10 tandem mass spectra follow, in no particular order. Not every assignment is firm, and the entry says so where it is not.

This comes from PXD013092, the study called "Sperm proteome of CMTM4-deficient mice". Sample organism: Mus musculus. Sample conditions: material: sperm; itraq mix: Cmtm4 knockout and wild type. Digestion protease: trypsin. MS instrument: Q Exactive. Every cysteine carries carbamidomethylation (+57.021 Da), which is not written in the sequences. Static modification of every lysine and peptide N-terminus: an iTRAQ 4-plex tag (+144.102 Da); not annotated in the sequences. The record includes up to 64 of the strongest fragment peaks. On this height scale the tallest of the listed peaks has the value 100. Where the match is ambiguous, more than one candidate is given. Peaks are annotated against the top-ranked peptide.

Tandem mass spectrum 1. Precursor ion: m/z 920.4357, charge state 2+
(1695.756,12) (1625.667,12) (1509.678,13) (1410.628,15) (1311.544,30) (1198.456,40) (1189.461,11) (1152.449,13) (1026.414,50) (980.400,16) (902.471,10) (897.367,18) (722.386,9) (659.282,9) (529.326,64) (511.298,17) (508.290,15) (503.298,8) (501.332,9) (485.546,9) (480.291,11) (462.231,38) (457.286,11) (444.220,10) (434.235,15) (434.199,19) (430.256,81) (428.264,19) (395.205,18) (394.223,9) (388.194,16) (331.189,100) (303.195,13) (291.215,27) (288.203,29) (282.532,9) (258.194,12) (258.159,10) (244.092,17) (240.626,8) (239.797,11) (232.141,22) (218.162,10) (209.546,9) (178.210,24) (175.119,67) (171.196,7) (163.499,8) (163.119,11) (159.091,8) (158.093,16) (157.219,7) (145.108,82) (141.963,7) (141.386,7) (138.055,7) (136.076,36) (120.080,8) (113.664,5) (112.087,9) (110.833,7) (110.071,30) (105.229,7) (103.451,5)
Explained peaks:
b1 331.189
intact tag 145.108
b2 430.256
y1 175.119
b3 529.326
y9 1026.414
y11 1198.456
imm Y 136.076
y12 1311.544
y4 434.199
y8 897.367
int EN 244.092
y1-NH3 158.093
y13 1410.628
y14 1509.678
a1 303.195
a3 501.332
imm R-NH3 112.087
imm W 159.091
Best match: WVVIGDENYGEGS(fo)SR
P(correct): 45%
Alternative assignments: WVVIGDENYGEGSS(fo)R (confidence 45%)
Positional isomers that this scan does not fully resolve.
Protein match: Aconitate hydratase, mitochondrial (Aco2, Q99KI0)
Position in protein: 657-671

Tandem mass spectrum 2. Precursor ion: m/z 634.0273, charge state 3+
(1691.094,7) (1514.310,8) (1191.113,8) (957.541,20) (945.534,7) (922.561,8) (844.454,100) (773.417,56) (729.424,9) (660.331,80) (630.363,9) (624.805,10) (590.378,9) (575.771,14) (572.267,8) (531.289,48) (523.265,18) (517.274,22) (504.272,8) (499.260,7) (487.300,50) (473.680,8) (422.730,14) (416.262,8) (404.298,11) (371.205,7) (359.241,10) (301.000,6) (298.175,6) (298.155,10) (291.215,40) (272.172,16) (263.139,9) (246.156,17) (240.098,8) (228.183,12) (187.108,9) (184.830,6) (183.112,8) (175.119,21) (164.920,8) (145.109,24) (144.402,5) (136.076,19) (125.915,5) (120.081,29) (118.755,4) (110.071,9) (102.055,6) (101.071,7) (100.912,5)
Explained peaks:
b7 844.454
b5 660.331
b6 773.417
b4 531.289
y1 291.215
intact tag 145.109
y3 517.274
b8 957.541
y6²⁺ 422.730
y4 630.363
y5 729.424
b3 416.262
y3-H2O 499.260
y2-NH3 371.205
imm E 102.055
Best match: SLADELALVDVLED(-h2o)K
P(correct): 75%
Alternative assignments: SLADELALVDVLE(-h2o)DK (confidence 10%)
Positional isomers that this scan does not fully resolve.
Protein match: L-lactate dehydrogenase B chain (Ldhb, P16125)
Position in protein: 44-58

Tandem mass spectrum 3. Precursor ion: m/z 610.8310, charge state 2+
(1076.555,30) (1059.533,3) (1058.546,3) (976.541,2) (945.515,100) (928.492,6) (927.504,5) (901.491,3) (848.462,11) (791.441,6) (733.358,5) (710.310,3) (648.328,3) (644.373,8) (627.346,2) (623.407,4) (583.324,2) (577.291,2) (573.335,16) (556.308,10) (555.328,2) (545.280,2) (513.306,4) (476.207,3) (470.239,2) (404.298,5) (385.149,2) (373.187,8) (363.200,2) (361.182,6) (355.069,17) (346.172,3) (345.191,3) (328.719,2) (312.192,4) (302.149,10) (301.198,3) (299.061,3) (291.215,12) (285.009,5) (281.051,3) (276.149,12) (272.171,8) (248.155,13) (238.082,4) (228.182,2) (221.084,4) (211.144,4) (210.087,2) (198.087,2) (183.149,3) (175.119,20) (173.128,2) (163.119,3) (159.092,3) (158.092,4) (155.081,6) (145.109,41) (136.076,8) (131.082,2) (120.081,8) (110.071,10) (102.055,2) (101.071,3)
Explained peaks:
y9 945.515
intact tag 145.109
y1 175.119
y5 573.335
a1 248.155
b1 276.149
y8 848.462
y5-NH3 556.308
int PGF 302.149
y6 644.373
imm F 120.081
int PGFA 373.187
int PG 155.081
y9-NH3 928.492
y7 791.441
y9-H2O 927.504
int PL 211.144
int PLT 312.192
y1-NH3 158.092
y3-NH3 346.172
b5 648.328
int PL-CO 183.149
y3-H2O 345.191
y3 363.200
y6-NH3 627.346
int PGFAP 470.239
y5-H2O 555.328
b4 577.291
int PGFAPL 583.324
Best match: MPGFAPLTSR
P(correct): 99%
Alternative assignments: n/a
Error: -2.5 ppm
Backbone bonds with an ion: 7 of 9
Peptide ends: one end was not made by the enzyme
Residues whose order the peaks leave open: P6-L7, T8-S9

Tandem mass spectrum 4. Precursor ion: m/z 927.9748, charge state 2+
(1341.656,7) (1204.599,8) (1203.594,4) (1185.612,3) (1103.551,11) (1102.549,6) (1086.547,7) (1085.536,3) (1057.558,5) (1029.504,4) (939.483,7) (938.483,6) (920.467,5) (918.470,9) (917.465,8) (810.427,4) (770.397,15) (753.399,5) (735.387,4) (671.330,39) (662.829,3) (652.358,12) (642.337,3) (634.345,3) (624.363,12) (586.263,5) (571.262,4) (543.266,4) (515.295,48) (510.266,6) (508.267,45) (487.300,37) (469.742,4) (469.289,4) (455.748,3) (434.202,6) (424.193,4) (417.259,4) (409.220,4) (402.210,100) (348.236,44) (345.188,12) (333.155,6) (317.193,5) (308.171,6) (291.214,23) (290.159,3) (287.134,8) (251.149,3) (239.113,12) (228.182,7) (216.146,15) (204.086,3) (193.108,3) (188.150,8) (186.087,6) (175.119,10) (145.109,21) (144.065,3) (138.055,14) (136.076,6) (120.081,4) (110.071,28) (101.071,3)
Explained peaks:
b3 402.210
b4 515.295
y3 508.267
y2 348.236
y4 671.330
a4 487.300
imm H 110.071
y1 291.214
intact tag 145.109
b1 216.146
y5 770.397
int HT 239.113
b2 345.188
b5 652.358
y6 M+1 918.470
a1 188.150
y6 917.465
int TGQ 287.134
b8 M+1 939.483
int GQF 333.155
int GIH 308.171
int GQ 186.087
y8 1102.549
b8 938.483
int TGQF 434.202
imm Y 136.076
a2 317.193
a9 1057.558
b8-H2O 920.467
b6 753.399
y8-NH3²⁺ 543.266
int GIHT 409.220
b8²⁺ 469.742
b6-H2O 735.387
b7 810.427
imm F 120.081
int HTGQ 424.193
y9 1203.594
b9 1085.536
b5-H2O 634.345
imm Q 101.071
int IH 251.149
Best match: AEGIHTGQFVYCGK
P(correct): 99%
Alternative assignments: n/a
Error: +0.7 ppm
Backbone bonds with an ion: 13 of 13
Peptide ends: one end was not made by the enzyme
Residues whose order the peaks leave open: none

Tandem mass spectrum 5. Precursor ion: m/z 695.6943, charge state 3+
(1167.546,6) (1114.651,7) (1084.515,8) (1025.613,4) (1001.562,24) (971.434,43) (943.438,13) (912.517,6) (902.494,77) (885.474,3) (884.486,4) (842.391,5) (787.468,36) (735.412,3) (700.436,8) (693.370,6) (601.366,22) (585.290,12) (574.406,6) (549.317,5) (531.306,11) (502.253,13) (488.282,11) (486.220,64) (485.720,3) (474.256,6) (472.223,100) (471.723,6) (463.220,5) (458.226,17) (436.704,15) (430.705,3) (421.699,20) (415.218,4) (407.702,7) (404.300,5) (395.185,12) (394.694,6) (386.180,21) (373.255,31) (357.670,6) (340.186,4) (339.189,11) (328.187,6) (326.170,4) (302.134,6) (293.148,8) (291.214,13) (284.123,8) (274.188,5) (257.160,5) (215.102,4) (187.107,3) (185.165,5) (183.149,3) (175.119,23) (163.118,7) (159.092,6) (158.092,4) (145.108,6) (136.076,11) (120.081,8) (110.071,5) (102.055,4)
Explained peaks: no assignments
Best match: no confident match

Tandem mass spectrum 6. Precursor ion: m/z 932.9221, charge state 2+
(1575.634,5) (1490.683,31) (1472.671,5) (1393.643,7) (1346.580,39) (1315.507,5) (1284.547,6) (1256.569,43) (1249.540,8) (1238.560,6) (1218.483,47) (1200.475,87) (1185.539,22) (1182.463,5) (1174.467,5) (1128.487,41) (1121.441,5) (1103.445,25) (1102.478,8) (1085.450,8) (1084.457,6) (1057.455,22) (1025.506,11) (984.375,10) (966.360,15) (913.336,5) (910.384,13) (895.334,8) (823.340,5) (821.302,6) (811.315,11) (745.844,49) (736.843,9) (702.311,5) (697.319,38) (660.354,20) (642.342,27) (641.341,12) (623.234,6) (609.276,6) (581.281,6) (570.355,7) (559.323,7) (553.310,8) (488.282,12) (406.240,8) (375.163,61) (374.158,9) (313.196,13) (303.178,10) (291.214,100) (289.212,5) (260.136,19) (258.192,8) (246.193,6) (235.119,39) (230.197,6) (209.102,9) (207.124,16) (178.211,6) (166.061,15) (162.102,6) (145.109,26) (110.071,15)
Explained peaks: no assignments
Best match: unidentified

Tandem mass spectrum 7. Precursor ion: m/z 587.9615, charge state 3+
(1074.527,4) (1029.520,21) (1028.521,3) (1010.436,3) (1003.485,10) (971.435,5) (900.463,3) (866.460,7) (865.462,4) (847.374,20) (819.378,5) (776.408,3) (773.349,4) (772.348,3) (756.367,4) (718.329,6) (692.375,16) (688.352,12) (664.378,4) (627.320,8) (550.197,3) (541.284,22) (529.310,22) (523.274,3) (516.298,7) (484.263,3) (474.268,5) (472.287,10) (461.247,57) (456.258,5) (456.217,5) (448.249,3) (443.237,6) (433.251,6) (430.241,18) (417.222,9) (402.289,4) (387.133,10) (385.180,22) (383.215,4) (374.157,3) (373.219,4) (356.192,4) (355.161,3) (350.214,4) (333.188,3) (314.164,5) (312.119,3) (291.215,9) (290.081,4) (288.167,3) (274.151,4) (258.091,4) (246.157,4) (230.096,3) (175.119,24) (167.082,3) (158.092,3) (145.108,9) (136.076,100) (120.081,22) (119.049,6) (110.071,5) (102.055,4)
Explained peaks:
imm Y 136.076
y1 175.119
b4 529.310
y5 541.284
imm F 120.081
b3 430.241
b5 692.375
y6 688.352
b8 1003.485
intact tag 145.108
imm H 110.071
y9 971.435
y3 383.215
b9 1074.527
a5 664.378
y4 484.263
y1-NH3 158.092
int VN(-nh3)D 312.119
y5-H2O 523.274
Best match: LGDVYVN(-nh3)DAFGTAHR
P(correct): 70%
Alternative assignments: something unlisted (confidence 30%)

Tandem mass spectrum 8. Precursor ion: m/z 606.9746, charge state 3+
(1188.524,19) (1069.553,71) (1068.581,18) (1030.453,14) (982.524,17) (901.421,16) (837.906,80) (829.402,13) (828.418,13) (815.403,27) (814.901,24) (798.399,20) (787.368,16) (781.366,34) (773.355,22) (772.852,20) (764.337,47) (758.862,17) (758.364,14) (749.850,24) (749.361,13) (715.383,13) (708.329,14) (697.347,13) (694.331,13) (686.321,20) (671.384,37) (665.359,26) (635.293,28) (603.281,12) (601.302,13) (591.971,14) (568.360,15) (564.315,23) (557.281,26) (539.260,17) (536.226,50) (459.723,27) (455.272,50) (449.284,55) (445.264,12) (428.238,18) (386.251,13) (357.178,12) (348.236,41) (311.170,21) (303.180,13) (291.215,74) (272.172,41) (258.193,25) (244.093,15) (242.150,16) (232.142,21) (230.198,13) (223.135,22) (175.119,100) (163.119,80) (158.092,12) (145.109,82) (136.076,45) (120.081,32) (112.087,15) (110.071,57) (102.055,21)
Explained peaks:
y1 175.119
intact tag 145.109
b5 671.384
y13²⁺ 781.366
y7²⁺ 459.723
y4-NH3 557.281
b1 258.193
y3²⁺ 223.135
y13-NH3²⁺ M+1 773.355
imm E 102.055
y5-NH3 686.321
y13-NH3²⁺ 772.852
y10-NH3 1188.524
y3-NH3 428.238
y6-NH3 787.368
y7-NH3 901.421
imm R-NH3 112.087
y12-H2O²⁺ 708.329
y8-NH3 1030.453
a1 230.198
b2 386.251
p-NH3³⁺ 601.302
y3 445.264
int QS(fo)I 357.178
y1-NH3 158.092
y10²⁺ 603.281
Best match: LQS(fo)IGTENTEENRR
P(correct): 80%
Alternative assignments: something unlisted (confidence 20%)

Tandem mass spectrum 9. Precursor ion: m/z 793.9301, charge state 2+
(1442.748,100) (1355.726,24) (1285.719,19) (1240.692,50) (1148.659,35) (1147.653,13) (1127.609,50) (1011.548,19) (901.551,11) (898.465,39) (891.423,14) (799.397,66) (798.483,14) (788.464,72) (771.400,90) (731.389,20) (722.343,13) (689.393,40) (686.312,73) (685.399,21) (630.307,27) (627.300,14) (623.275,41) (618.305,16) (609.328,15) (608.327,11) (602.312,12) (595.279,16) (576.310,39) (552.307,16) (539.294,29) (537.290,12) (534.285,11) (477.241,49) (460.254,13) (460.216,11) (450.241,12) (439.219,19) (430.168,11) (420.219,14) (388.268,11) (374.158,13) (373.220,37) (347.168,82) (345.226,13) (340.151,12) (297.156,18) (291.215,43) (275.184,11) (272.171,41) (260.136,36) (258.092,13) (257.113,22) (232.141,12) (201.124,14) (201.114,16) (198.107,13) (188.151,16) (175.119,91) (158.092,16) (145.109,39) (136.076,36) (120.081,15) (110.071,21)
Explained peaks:
y1 175.119
a6 771.400
b2 347.168
b5 686.312
y8 788.464
b6 799.397
y11 1127.609
y12 1240.692
y5 477.241
y7 689.393
b7 898.465
y6 576.310
intact tag 145.109
y13 1355.726
b8 1011.548
int D(-h2o)EIV 439.219
y1-NH3 158.092
y4 420.219
b3 460.254
b1 232.141
int ID(-h2o)E 340.151
y9 901.551
y5-NH3 460.216
Best match: SDID(-h2o)EIVLVGGSTR
P(correct): 65%
Alternative assignments: SDIDE(-h2o)IVLVGGSTR (confidence 25%)
Positional isomers that this scan does not fully resolve.
Protein match: Endoplasmic reticulum chaperone BiP (Hspa5, P20029)
Position in protein: 355-368

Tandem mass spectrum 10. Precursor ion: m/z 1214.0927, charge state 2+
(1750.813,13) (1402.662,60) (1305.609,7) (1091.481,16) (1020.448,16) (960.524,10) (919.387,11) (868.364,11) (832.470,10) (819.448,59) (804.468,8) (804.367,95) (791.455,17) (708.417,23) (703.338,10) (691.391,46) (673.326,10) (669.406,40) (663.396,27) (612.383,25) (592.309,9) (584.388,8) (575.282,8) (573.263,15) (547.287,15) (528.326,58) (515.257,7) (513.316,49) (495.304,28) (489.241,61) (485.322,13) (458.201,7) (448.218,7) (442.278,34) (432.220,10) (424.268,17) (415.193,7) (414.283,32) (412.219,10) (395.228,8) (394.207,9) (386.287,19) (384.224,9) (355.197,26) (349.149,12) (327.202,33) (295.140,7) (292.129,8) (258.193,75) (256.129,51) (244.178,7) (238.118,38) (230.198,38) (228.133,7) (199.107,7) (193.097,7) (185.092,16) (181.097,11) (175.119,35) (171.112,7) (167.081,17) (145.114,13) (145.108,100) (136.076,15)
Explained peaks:
intact tag 145.108
y7-CH4SO 804.367
b1 258.193
y13-CH4SO 1402.662
int PSA 256.129
b4 513.316
b6 669.406
a1 230.198
int PSA-H2O 238.118
y1 175.119
b3 442.278
a3 414.283
b4-H2O 495.304
int PSAV 355.197
b5 612.383
b3-H2O 424.268
y9-CH4SO 1020.448
y10-CH4SO 1091.481
imm Y 136.076
y16-CH4SO 1750.813
a4 485.322
int GYQ 349.149
y8-CH4SO 919.387
y7 868.364
y3 432.220
b7 832.470
int PSAVG 412.219
b8 960.524
int PSAVGY 575.282
a7 804.468
a5 584.388
int VGYQ 448.218
y3-NH3 415.193
y12-CH4SO 1305.609
int AVG 228.133
Best match: IPSAVGYQPTLATDM(ox)GTMQER isolated at M+1
P(correct): 55%
Alternative assignments: IPSAVGYQPTLATDMGTM(ox)QER isolated at M+1 (confidence 40%)
Positional isomers that this scan does not fully resolve.
Protein match: ATP synthase F(1) complex catalytic subunit beta, mitochondrial (Atp5f1b, P56480)
Position in protein: 325-345